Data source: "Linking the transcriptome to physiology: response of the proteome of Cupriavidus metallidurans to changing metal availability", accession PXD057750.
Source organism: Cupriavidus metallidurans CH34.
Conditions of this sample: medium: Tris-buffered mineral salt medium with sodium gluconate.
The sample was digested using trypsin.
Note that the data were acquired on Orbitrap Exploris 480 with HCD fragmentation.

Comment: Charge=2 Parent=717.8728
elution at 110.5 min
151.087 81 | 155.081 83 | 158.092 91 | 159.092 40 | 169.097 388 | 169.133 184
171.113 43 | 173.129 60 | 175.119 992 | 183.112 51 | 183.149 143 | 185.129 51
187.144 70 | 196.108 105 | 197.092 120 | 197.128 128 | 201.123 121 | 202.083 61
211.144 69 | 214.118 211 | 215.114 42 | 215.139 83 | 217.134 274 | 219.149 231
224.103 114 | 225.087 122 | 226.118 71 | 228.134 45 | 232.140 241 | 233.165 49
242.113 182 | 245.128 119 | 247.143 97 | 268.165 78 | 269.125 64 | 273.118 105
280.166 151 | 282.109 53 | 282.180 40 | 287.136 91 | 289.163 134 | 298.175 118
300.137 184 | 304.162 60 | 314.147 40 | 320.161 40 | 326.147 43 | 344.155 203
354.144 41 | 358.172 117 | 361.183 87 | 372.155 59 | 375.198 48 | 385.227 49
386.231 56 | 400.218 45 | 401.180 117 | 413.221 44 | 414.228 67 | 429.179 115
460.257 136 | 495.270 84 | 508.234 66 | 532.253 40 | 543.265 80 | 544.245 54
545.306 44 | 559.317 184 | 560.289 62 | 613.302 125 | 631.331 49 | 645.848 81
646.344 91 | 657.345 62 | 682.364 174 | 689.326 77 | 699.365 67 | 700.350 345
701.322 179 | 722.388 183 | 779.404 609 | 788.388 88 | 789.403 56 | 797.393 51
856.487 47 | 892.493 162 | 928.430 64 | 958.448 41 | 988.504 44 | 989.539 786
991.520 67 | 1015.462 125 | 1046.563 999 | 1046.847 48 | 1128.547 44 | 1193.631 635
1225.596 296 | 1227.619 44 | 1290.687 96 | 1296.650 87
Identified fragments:
  175.119 y1
  232.140 y2
  361.183 y3
  460.257 y4
  559.317 y5
  722.388 y6
  779.404 y7
  892.493 y8
  989.539 y9
  495.270 y9++
  1046.563 y10
  1193.631 y11
  1290.687 y12
  645.848 y12++
  242.113 b2
  543.265 b5
  158.092 y1-NH3
  215.114 y2-NH3
  344.155 y3-NH3
  224.103 b2-H2O
  214.118 a2
  155.081 int GP
  171.113 int LG
  183.149 int PL-CO
  211.144 int PL
  217.134 int PF-CO
  245.128 int PF
  268.165 int GPL
  320.161 int GYV
  646.344 y12++ M+1
Putative peptide: (cam)-SPFGPLGYVVEGR
P(correct): 0.80
Other possibilities: something unlisted 0.20
Measured neutral mass: 1433.731 Da